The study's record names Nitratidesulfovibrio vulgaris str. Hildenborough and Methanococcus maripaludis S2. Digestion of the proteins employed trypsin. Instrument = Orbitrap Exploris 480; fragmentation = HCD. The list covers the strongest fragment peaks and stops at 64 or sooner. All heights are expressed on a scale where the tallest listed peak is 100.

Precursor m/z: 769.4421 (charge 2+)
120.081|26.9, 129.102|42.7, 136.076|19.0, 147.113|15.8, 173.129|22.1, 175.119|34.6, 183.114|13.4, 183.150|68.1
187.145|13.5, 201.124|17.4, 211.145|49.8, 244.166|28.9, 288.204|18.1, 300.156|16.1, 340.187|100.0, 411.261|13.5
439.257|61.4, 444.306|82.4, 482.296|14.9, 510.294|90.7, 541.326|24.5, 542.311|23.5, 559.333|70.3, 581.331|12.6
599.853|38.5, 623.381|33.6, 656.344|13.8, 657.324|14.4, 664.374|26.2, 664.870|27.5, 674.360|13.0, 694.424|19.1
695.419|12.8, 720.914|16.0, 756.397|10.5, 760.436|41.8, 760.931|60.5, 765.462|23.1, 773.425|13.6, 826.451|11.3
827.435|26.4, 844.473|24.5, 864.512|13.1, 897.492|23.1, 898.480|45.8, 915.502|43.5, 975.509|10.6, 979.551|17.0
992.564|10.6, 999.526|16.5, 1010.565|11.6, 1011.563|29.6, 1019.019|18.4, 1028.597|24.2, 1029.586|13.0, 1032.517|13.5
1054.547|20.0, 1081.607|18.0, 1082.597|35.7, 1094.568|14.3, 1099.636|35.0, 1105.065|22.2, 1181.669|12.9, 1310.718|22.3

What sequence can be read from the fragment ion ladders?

The neutral mass of the precursor (m/z 769.4421, 2+) is 1536.870 Da.

The y series is read from the C-terminus and starts from water plus a proton (19.018):
y1 175.119: +156.101 = R
y2 288.204: +113.085 = L/I
y3 444.306: +156.102 = R
y4 559.333: +115.027 = D
y5 674.360: +115.027 = D
y6 773.425: +99.065 = V
y7 844.473: +71.048 = A
y8 915.502: +71.029 = A
y9 1028.597: +113.095 = L/I
y10 1099.636: +71.039 = A
Taking the last y ion from MH+ leaves 438.24 = an unassigned stretch

b ions: N-terminus first, starting mass one proton (1.007):
b2 211.145: +210.138 = possibly L/I + P (order not shown)
b3 340.187: +129.042 = E
b4 439.257: +99.070 = V
b5 510.294: +71.037 = A
b6 623.381: +113.087 = L/I
b7 694.424: +71.043 = A
b8 765.462: +71.038 = A
b9 864.512: +99.050 = V
b10 979.551: +115.039 = D
b11 1094.568: +115.017 = D
The whole peptide (MH+ - H2O) lies 425.30 above the last b ion, matching an unassigned stretch

Combined: [gap 210.138]EVALAAVDDRLR. These steps give only the mass of each gap. Any L could be I.

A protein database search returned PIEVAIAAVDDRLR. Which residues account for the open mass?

- PI: calculated 210.137, observed 210.138
The whole peptide comes to 1536.862 Da, against 1536.870 measured.

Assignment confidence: secure
Annotation: b3+ at 340.19 | b5+ at 510.29 | y3+ at 444.31 | y4+ at 559.33 | a2+ at 183.15 | b4+ at 439.26 | parent-NH3++ at 760.93 | b2+ at 211.15 | y8-NH3+ at 898.48 | y8+ at 915.50 | parent-H2O++ at 760.44 | y11++ at 599.85 | y10-NH3+ at 1082.60 | y10+ at 1099.64 | y1+ at 175.12 | b6+ at 623.38 | y9-NH3+ at 1011.56 | y12++ isotope at 664.87 | y7-NH3+ at 827.44 | y12++ at 664.37 | y7+ at 844.47 | y4-H2O+ at 541.33 | y9+ at 1028.60 | y4-NH3+ at 542.31 | b8+ at 765.46 | y8-H2O+ at 897.49 | y12-NH3+ at 1310.72 | b7+ at 694.42 | y2+ at 288.20 | y10-H2O+ at 1081.61 | b10+ at 979.55 | internal-EVA at 300.16 | y13++ at 720.91 | a5+ at 482.30 | b11+ at 1094.57 | y5-H2O+ at 656.34 | y6+ at 773.43 | a4+ at 411.26 | b9+ at 864.51 | y5+ at 674.36 | y11-NH3+ at 1181.67 | y9-H2O+ at 1010.57 | y7-H2O+ at 826.45 | y6-NH3+ at 756.40